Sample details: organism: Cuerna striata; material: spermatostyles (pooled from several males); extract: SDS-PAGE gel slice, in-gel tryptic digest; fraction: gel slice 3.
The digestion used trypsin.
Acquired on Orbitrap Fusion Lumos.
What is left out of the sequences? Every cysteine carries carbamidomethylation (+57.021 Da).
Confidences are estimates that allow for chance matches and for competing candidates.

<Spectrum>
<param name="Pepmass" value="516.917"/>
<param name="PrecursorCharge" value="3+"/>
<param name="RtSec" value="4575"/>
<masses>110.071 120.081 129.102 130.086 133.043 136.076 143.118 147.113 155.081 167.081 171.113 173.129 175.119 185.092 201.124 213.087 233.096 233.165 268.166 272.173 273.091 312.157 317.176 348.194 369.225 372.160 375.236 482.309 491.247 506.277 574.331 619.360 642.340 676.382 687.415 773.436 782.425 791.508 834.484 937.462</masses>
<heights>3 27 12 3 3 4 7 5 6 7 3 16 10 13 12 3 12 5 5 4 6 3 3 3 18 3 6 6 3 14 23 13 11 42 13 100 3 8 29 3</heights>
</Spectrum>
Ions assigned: {"y1": 175.119, "y2": 272.173, "y3": 369.225, "y4": 482.309, "y5": 642.340, "b2": 171.113, "a2": 143.118, "immonium C(cam)": 133.043, "immonium Y": 136.076}
Leading candidate: GIETEYDVCIPPR 45%; or GLETEYDVCIPPR 45%